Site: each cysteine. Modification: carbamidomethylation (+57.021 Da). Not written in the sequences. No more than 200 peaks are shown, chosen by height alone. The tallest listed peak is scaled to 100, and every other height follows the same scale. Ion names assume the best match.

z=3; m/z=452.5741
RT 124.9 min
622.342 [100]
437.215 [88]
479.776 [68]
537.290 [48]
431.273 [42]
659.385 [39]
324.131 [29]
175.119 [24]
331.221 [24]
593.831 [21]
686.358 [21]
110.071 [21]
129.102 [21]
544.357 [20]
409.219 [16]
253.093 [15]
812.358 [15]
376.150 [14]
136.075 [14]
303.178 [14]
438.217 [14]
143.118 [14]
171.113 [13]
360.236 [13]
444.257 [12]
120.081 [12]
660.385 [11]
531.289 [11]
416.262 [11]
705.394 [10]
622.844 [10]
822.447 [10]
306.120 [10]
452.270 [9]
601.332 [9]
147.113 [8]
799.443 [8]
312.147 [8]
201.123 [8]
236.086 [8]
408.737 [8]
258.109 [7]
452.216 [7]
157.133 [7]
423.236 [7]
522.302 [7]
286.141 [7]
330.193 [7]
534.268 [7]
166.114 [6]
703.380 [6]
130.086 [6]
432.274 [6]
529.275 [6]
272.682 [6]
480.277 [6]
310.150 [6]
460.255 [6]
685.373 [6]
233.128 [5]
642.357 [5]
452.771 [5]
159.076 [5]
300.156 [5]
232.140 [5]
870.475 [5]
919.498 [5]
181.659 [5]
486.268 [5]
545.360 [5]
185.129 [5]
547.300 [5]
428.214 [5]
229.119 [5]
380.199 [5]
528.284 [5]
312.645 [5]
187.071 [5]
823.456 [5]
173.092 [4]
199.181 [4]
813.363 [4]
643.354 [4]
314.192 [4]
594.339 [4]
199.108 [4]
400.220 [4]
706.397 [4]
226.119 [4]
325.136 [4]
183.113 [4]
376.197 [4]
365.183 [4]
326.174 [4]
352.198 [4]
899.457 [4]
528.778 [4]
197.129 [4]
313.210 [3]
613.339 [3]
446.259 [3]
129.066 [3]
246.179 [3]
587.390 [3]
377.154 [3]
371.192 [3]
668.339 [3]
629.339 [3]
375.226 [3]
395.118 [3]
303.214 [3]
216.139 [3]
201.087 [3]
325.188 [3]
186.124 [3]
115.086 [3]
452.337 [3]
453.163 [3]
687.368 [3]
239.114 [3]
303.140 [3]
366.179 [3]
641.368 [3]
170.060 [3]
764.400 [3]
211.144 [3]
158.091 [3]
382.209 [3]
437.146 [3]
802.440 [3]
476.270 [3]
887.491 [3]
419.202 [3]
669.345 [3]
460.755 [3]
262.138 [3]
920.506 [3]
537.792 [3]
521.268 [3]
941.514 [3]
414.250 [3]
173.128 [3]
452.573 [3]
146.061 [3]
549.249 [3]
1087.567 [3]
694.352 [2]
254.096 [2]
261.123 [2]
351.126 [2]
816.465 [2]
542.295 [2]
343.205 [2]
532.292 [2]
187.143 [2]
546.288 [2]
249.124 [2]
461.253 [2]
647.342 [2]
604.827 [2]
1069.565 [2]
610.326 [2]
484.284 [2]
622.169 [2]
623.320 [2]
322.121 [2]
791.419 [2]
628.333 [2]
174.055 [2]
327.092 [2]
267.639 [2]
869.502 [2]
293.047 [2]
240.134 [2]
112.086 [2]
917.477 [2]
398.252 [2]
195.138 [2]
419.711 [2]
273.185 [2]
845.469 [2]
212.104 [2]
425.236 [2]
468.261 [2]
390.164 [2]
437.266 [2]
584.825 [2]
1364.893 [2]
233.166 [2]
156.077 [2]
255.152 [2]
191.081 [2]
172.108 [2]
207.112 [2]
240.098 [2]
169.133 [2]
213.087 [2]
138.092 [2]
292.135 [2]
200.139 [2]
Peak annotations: 110.071 -> imm H, 112.086 -> imm R-NH3, 129.102 -> y1-H2O, 130.086 -> y1-NH3, 136.075 -> imm Y, 147.113 -> y1, 172.108 -> y3-NH3 2+, 216.139 -> y4 2+, 253.093 -> b2, 254.096 -> b2 iso1, 267.639 -> b5 2+, 272.682 -> y5 2+, 273.185 -> y5 2+ iso1, 300.156 -> internal DAL, 303.214 -> y2, 306.120 -> b3-H2O, 324.131 -> b3, 325.136 -> b3 iso1, 330.193 -> y6 2+, 360.236 -> y3, 376.150 -> internal PYD, 377.154 -> internal PYD iso1, 398.252 -> internal LAGR, 409.219 -> a4, 414.250 -> y4-NH3, 419.202 -> b4-H2O, 431.273 -> y4, 432.274 -> y4 iso1, 437.215 -> b4, 438.217 -> b4 iso1, 452.573 -> precursor 3+, 460.255 -> y8 2+, 460.755 -> y8 2+ iso1, 461.253 -> y8 2+ iso2, 534.268 -> b5, 544.357 -> y5, 545.360 -> y5 iso1, 641.368 -> y6-H2O, 642.357 -> y6-NH3, 659.385 -> y6, 660.385 -> y6 iso1, 812.358 -> b7, 813.363 -> b7 iso1, 822.447 -> y7, 823.456 -> y7 iso1, 919.498 -> y8, 920.506 -> y8 iso1
Putative IDs:
1. HDALPYDLAGRK | 0.99
Modified residues: none
Calculated mass: 1354.6993 Da
Cleavages seen: 10 of 11
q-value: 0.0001
From protein: Coenzyme A biosynthesis bifunctional protein CoaBC (coaBC, P9WNZ1)
Residues: 184-195
Measured neutral mass: 1354.700 Da
Order not fixed by the main ion series: H1-D2

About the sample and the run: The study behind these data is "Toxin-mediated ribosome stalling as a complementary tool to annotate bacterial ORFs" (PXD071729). Sample from Mycobacterium tuberculosis H37Rv. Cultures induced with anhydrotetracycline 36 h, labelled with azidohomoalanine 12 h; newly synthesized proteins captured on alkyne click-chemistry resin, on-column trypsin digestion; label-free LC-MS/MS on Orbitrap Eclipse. Proteins were digested with trypsin. The mass spectrometer was Orbitrap Eclipse.